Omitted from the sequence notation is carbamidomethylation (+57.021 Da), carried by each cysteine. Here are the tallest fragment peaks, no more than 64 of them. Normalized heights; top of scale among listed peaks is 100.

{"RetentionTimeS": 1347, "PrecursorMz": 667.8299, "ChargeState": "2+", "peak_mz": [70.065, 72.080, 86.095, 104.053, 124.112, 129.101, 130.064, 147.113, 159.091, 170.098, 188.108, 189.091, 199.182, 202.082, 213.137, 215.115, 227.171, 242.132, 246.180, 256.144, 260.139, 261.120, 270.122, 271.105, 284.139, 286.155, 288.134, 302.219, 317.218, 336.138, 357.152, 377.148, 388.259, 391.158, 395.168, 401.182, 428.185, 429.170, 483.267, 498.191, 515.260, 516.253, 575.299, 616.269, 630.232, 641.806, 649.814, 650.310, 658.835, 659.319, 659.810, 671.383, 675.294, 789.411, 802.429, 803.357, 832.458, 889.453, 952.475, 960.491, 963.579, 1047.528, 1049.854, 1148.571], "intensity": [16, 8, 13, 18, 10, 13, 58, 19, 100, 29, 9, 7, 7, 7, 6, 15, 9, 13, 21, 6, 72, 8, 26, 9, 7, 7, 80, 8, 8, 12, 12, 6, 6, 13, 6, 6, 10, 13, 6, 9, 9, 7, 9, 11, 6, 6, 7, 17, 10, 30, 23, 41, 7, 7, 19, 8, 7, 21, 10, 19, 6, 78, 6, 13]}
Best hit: WTSASMPWAAVK [high, 99%]
Monoisotopic mass: 1333.6489 Da
Precursor error: -2.7 ppm
Backbone bonds with an ion: 10 of 11
Order taken from the database: P7-W8
Peak annotations:
immonium P 70.065
immonium V 72.080
immonium M 104.053
y1-H2O 129.101
y1 147.113
immonium W 159.091
y2 246.180
int PW-CO 256.144
a2 260.139
b2-H2O 270.122
int PW 284.139
b2 288.134
y3 317.218
b3-H2O 357.152
int SASM 377.148
y4 388.259
b4-H2O 428.185
y10-H2O^2 515.260
prec-H2O^2 658.835
prec-NH3^2 659.319
y6 671.383
y7 802.429
y8 889.453
y9 960.491
y10 1047.528
y11 1148.571

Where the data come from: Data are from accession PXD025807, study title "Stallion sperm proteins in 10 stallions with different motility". The analysed material came from Equus caballus. Sample details: material: spermatozoa; method: reversed-phase UHPLC, positive ESI, Q-TOF, auto MS/MS, label-free. Peptides were produced with trypsin as the protease. Dissociation method: CID.